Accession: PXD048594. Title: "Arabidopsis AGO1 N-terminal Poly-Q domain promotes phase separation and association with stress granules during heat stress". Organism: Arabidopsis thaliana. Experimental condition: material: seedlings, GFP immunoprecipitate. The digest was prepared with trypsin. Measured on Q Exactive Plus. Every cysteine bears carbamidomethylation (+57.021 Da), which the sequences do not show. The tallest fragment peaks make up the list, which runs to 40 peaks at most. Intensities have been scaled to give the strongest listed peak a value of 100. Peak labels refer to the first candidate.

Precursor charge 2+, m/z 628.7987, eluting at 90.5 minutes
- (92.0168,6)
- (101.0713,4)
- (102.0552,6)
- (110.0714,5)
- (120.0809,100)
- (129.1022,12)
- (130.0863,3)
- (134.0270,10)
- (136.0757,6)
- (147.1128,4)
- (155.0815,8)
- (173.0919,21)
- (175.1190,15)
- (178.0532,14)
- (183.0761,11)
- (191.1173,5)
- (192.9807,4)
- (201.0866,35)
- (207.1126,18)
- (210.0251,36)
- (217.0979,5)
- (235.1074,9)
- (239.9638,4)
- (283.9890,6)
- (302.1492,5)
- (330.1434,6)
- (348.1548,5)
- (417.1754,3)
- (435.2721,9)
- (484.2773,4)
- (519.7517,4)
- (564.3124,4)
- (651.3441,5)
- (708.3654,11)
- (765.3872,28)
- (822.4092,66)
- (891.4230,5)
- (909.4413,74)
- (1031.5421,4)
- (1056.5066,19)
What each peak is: 102.0552 -> a1 | 120.0809 -> imm. F | 173.0919 -> a2 | 175.1190 -> y1 | 183.0761 -> b2-H2O | 201.0866 -> b2 | 207.1126 -> int(FS-CO) | 217.0979 -> int(FS-H2O) | 235.1074 -> int(FS) | 330.1434 -> b3-H2O | 348.1548 -> b3 | 417.1754 -> b4-H2O | 435.2721 -> y3 | 519.7517 -> y10-H2O^2 | 564.3124 -> y4 | 651.3441 -> y5 | 708.3654 -> y6 | 765.3872 -> y7 | 822.4092 -> y8 | 891.4230 -> y9-H2O | 909.4413 -> y9 | 1056.5066 -> y10
Interpretation: EAFSGGGSEFLR
Assignment confidence: 0.99
Molecular formula: C55H81N15O19
Mass error: -0.4 ppm
Bonds covered: 9 of 11
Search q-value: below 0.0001
Neutral mass: 1255.583 Da